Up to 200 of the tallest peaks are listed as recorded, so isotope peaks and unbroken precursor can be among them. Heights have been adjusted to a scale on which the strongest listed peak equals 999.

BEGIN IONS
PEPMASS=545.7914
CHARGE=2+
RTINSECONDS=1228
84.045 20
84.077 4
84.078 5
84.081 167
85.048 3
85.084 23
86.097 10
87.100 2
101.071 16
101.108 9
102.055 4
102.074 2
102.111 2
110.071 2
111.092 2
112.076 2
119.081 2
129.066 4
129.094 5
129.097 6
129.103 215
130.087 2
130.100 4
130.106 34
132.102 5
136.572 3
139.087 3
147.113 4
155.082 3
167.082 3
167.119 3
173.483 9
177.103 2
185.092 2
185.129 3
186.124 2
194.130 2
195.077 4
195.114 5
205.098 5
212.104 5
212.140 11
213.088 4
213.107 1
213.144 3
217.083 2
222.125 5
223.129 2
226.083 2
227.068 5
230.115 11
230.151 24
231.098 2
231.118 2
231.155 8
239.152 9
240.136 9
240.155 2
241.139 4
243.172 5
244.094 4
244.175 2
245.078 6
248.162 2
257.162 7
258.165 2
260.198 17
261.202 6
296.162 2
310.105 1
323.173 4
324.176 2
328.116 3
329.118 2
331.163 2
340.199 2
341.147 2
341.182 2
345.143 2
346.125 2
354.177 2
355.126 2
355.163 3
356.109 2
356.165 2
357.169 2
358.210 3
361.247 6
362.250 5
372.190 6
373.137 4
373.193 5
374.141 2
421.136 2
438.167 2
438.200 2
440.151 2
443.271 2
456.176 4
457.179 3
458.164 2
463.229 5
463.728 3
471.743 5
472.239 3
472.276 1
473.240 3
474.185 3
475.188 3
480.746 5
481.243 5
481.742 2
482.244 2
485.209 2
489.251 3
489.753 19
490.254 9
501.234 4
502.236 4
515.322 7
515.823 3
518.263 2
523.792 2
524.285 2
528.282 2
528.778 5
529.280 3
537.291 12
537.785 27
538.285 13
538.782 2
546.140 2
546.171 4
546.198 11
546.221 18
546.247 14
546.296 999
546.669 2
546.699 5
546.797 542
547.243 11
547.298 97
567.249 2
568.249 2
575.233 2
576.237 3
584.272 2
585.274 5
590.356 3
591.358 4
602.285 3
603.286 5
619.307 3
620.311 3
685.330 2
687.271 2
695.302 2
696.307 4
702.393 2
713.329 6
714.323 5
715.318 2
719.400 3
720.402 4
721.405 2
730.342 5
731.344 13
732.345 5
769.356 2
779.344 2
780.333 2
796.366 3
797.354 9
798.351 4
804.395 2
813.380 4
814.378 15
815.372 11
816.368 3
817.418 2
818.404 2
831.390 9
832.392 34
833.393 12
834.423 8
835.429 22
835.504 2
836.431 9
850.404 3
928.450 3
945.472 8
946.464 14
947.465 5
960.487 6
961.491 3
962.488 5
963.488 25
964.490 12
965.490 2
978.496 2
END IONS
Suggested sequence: KQDETQTKI [90%]
Modifications: none; Precursor error: +1.5 ppm; Explained intensity: 13%; Bonds covered: 8 of 8; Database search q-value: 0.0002; From protein: Catenin alpha-1 (CTNNA1, P35221)
Labelled peaks:
84.045  imm(E-H2O)
84.081  imm(K-NH3)
85.084  imm(K-NH3) M+1
86.097  imm(L/I)
87.100  imm(L/I) M+1
101.071  imm(Q)
101.108  a1
102.055  imm(E)
102.074  imm(Q) M+1
102.111  a1 M+1
132.102  y1
239.152  b2-H2O
240.136  b2-NH3
240.155  b2-H2O M+1
243.172  y2-NH3
244.175  y2-NH3 M+1
257.162  b2
258.165  b2 M+1
260.198  y2
261.202  y2 M+1
354.177  b3-H2O
355.163  b3-NH3
361.247  y3
372.190  b3
472.276  y4-NH3
473.240  a4
501.234  b4
584.272  b5-H2O
590.356  y5
602.285  b5
719.400  y6
730.342  b6
813.380  b7-H2O
831.390  b7
834.423  y7
962.488  y8

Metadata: The biological material was derived from Homo sapiens. Experimental condition: run type: fraction series; strain: SK-N-MC expressing HLA-A*02:01; material: cells; health: Ewing sarcoma; treatment: interferon gamma; dose: 100 IU/mL; time: 24 h; extract: HLA class I peptides (bb7.2 immunoprecipitation); fraction: 9. Enzyme: none (no digestion step). MS2 spectra: HCD, acquired on Orbitrap Fusion.